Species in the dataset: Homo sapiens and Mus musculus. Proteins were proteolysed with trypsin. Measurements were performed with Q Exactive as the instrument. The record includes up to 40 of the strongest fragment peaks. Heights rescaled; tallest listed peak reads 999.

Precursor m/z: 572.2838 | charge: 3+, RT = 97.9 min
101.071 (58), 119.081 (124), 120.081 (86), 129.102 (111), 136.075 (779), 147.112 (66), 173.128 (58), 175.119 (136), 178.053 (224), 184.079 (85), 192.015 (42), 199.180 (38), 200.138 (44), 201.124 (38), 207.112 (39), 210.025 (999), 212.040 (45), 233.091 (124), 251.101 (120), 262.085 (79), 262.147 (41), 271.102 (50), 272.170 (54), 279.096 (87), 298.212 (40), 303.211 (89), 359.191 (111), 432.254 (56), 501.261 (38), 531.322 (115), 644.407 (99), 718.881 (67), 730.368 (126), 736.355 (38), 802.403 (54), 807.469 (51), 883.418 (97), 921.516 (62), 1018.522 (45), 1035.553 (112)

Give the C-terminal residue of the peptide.
R (arginine).

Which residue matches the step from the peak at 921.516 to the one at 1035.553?
With a residue mass of 114.043, asparagine (N) matches the gap of 114.037.

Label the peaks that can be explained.
| m/z | ion |
|---|---|
| 175.119 | y1 +R |
| 303.211 | y2 +K |
| 432.254 | y3 +E |
| 531.322 | y4 +V |
| 644.407 | y5 +I |
| 807.469 | y6 +Y |
| 921.516 | y7 +N |
| 1035.553 | y8 +N |
| 718.881 | y13^2+ |
| 279.096 | b2 +YD |
| 1018.522 | y8-17 |
| 251.101 | a2 |
| 136.075 | immonium Y |

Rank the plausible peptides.
#1 YDGGSSINNYIVEKR	99%

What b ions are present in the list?
b2.

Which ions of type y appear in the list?
y1, y2, y3, y4, y5, y6, y7, y8 and y13.

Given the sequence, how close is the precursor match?
theoretical_mz=572.2847; error=-1.5 ppm.

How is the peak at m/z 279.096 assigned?
The signal at m/z 279.096 corresponds to b2, namely the first 2 residues (YD), charge 1+.